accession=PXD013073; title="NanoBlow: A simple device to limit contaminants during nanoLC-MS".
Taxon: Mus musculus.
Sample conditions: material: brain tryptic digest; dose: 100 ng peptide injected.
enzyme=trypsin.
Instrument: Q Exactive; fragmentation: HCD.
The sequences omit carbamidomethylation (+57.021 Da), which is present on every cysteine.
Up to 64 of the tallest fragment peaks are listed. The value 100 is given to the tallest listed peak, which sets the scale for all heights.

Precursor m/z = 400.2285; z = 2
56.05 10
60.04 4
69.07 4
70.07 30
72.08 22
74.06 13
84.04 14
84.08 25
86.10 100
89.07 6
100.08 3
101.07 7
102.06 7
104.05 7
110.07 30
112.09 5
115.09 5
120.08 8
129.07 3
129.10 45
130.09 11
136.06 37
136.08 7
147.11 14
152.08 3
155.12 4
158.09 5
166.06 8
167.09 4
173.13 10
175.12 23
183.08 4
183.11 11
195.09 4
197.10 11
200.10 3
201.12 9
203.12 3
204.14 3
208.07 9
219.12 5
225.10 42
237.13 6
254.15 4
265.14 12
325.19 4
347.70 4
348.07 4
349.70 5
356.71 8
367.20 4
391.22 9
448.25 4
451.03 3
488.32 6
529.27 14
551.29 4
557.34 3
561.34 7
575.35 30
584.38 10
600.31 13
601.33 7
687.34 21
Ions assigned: 175.12 -> y(1) +R | 488.32 -> y(4) +LSI | 575.35 -> y(5) +S | 356.71 -> y(6)(2+) +H | 225.10 -> b(2) +SH | 158.09 -> y(1)-NH3 | 557.34 -> y(5)-H2O | 347.70 -> y(6)-H2O(2+) | 60.04 -> a(1) | 197.10 -> a(2) | 391.22 -> precursor-H2O(2+) | 86.10 -> imm. L/I | 110.07 -> imm. H | 112.09 -> imm. R-NH3
Peptide matches:
* SHSLSIR: almost certain
Formula: C33H58N12O11
Theoretical neutral mass: 798.4348 Da
Mass error: +9.6 ppm
Share of listed intensity explained: 37%
Source protein: WD repeat-containing protein 37 (Wdr37, Q8CBE3)
Taxon: Mus musculus
Residues whose order the peaks leave open: L4-I6